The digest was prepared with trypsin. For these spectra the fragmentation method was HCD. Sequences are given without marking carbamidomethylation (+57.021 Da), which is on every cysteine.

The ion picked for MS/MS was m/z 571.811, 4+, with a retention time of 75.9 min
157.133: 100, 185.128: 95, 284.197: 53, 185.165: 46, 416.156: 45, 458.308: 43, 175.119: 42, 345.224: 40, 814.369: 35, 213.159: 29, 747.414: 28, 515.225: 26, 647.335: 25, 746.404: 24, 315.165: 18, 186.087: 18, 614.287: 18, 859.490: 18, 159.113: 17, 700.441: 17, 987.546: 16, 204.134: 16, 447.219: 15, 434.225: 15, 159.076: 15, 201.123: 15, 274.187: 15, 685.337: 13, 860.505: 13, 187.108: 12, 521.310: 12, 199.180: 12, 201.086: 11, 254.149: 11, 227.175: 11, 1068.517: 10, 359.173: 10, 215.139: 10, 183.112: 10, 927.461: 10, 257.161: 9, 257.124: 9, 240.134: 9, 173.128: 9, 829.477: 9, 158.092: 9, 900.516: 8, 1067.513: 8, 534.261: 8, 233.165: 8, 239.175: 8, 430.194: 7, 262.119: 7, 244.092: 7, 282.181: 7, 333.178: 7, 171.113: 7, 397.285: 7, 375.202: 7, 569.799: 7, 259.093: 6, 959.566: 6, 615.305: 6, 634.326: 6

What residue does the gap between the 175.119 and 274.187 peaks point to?
The peaks are 99.068 apart, matching valine (V) with residue mass 99.068.

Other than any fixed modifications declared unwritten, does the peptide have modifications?
No.

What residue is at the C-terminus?
The residue is arginine (R).

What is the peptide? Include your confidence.
DYHVVAEIASVLSAEELLAVR [secure]

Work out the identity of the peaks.
158.092 = y1-NH3, 175.119 = y1, 257.161 = y2-NH3, 274.187 = y2, 284.197 = int LAV, 345.224 = y3, 416.156 = b3, 458.308 = y4, 515.225 = b4, 534.261 = b10-H2O++, 614.287 = b5, 685.337 = b6, 700.441 = y6, 814.369 = b7, 829.477 = y7, 900.516 = y8, 927.461 = b8, 987.546 = y9, 1067.513 = b10-H2O, 1068.517 = b10-H2O 13C

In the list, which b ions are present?
b3, b4, b5, b6, b7 and b8.

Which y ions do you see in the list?
y1, y2, y3, y4, y6, y7, y8 and y9.